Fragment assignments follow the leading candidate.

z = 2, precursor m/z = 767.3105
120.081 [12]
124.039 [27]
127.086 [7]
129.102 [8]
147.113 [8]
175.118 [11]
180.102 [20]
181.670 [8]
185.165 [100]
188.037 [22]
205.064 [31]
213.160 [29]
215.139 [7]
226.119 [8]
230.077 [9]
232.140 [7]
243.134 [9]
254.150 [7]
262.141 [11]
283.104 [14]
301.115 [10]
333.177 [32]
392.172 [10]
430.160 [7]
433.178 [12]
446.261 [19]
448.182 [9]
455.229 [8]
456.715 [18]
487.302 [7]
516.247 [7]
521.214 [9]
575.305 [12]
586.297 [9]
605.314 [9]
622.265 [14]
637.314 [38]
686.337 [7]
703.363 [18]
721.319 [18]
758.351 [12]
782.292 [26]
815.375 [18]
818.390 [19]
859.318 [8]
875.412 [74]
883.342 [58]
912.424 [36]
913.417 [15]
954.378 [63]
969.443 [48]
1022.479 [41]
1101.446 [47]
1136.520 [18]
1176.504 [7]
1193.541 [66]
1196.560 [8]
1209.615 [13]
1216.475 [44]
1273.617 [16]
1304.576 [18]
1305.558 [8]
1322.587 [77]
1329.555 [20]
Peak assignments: 120.081: imm. F, 175.118: y1, 205.064: b2, 232.140: y2, 254.150: b3-CH4SO, 392.172: y3, 433.178: b4, 516.247: b5-CH4SO, 521.214: y4, 622.265: y5, 782.292: y6, 883.342: y7, 954.378: y8, 1101.446: y9, 1216.475: y10, 1329.555: y11
Interpretation: GM[+15.9949]LDFATC[+57.0215]TEC[+57.0215]GR (99%)
Molecular formula: C60H96N18O23S3; Calculated monoisotopic mass: 1532.6058 Da; Precursor mass error: +0.4 ppm; Intensity explained: 27%; Bond coverage: 11 of 12; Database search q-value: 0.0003; From protein: Probable iron-sulfur-binding reductase (Rv0338c, O33268); Protein positions: 288-300; Residues the ladder does not order: G1-M2
Likely interfering peptide: VIEGNFGDQEIADK [z=2] - 147.113: y1, 213.160: b2, 262.141: y2, 333.177: y3, 446.261: y4, 575.305: y5, 703.363: y6, 818.390: y7, 875.412: y8, 1022.479: y9, 1136.520: y10, 1193.541: y11, 1322.587: y12

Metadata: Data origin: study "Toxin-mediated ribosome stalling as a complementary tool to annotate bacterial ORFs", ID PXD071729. Origin (species): Mycobacterium tuberculosis H37Rv. The peptides come from proteins digested with trypsin. The instrument was Orbitrap Eclipse.